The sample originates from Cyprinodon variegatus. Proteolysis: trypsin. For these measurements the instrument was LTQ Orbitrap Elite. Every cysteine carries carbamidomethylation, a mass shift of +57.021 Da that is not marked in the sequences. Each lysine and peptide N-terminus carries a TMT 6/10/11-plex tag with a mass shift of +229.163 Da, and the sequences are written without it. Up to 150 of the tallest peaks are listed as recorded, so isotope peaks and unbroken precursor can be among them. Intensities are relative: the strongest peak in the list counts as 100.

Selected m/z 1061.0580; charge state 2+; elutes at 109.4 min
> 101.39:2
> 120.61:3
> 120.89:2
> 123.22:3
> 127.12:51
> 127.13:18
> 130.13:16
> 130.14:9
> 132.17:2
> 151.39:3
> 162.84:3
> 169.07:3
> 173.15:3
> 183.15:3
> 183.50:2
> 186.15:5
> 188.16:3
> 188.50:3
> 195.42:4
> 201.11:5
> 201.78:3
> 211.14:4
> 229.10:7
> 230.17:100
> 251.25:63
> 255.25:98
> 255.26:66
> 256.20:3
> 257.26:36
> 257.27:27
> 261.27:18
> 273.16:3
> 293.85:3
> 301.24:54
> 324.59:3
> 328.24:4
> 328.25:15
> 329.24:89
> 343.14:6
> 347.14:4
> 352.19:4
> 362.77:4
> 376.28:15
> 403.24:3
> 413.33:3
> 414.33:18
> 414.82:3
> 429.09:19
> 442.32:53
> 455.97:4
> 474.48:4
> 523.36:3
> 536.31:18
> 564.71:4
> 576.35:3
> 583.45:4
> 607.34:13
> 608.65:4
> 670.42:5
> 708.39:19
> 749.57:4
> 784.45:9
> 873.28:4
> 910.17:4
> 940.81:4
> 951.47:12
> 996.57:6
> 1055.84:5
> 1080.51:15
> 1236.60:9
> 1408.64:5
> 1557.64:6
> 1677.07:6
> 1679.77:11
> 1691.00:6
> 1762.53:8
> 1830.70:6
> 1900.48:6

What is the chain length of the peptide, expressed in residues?
It has 16 residues.

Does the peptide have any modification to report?
No, there is none to report.

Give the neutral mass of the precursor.
2120.101 Da, which is the difference m/z − 1.00728 multiplied by 2.

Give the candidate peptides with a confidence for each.
VLPMNTGVEGGETACK 0.99

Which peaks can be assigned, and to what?
tag reporter at 127.12, tag reporter at 127.13, tag reporter at 130.13, tag reporter at 130.14, cleaved tag at 230.17, a1 at 301.24, b1 at 329.24, int(PMN) at 343.14, int(MNT) at 347.14, y1 at 376.28, a2 at 414.33, b2 at 442.32, y2 at 536.31, y3 at 607.34, b4 at 670.42, y4 at 708.39, b5 at 784.45, y7 at 951.47, y8 at 1080.51, y10 at 1236.60, y14 at 1679.77

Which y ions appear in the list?
y1, y2, y3, y4, y7, y8, y10 and y14.

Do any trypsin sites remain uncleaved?
No missed cleavages.

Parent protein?
Ornithine aminotransferase (A0A3Q2EC45), residues 133 to 148.